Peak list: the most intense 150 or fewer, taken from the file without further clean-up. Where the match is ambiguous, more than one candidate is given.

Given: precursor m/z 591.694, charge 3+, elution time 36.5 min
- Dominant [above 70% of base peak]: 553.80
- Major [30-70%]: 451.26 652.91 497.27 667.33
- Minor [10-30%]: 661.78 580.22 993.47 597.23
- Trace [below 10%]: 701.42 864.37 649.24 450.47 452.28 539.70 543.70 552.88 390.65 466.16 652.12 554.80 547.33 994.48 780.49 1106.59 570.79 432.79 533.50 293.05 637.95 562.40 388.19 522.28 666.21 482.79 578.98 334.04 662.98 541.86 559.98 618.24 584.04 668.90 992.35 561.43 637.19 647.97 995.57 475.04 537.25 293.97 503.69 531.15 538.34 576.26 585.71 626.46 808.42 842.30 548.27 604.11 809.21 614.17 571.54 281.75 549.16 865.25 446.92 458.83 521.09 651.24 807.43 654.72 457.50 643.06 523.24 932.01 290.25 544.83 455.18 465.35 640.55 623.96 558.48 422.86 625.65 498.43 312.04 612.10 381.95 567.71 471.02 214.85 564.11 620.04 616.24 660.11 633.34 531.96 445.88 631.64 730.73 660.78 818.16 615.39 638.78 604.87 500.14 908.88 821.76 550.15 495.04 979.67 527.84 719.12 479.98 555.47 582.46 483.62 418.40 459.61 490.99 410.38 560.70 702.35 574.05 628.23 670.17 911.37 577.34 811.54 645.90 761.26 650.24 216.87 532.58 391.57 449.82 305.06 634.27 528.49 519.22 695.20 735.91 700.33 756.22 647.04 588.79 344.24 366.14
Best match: [iTRAQ8plex]-LLGIYEISEK[iTRAQ8plex]
Probability correct: 99%
Molecular formula: C68[13C]14H137N17[15N]2O23
Theoretical neutral mass: 1772.0545 Da
Matched intensity: 70%
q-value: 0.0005
Residues whose order the peaks leave open: L1-I4
Fragment annotation: 390.65 is y4^2, 432.79 is b5^2, 451.26 is y1, 452.28 is y1 13C, 497.27 is b6^2, 553.80 is b7^2, 580.22 is y2, 597.23 is b8^2, 649.24 is y3-18, 650.24 is y3-18 13C, 652.91 is b9-18^2, 661.78 is b9^2, 667.33 is y3, 701.42 is b4, 702.35 is b4 13C, 780.49 is y4, 864.37 is b5, 865.25 is b5 13C, 993.47 is b6, 994.48 is b6 13C, 1106.59 is b7

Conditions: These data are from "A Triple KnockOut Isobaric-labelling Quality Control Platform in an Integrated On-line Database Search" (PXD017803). Material from Saccharomyces cerevisiae was analysed. Digestion enzyme: trypsin. The technique used to fragment the peptides was CID. Fragment m/z values are accurate only to about 0.5.